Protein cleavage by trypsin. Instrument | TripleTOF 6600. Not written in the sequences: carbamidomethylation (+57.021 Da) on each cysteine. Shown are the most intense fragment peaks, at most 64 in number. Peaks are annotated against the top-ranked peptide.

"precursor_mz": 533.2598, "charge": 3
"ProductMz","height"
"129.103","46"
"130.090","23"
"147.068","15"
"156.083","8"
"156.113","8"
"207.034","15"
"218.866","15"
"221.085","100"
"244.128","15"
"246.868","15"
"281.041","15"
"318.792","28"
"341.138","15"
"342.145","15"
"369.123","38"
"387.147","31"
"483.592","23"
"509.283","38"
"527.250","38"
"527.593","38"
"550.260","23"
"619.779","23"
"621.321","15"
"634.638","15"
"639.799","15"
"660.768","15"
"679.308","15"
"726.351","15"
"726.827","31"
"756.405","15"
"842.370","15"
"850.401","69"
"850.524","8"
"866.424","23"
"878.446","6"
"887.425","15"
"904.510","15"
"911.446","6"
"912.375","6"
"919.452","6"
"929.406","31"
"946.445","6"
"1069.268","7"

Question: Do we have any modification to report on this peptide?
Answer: Modifications to report: none.

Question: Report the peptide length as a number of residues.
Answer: 13 amino acid residues.

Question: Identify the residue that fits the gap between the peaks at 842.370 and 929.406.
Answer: gap=87.036; residue=serine (S); residue mass=87.032

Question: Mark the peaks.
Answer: 756.405 is y7, 919.452 is y8, 639.799 is y11(2+), 550.260 is b4, 679.308 is b5, 842.370 is b6, 929.406 is b7, 619.779 is b10(2+), 129.103 is y1-18, 244.128 is y2-17, 912.375 is b7-17, 527.250 is prec-18(3+), 527.593 is prec-17(3+)

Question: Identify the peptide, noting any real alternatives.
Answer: YRTEEYSHTAVNK
How sure: 99%

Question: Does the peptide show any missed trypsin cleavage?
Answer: 1 missed: after R2.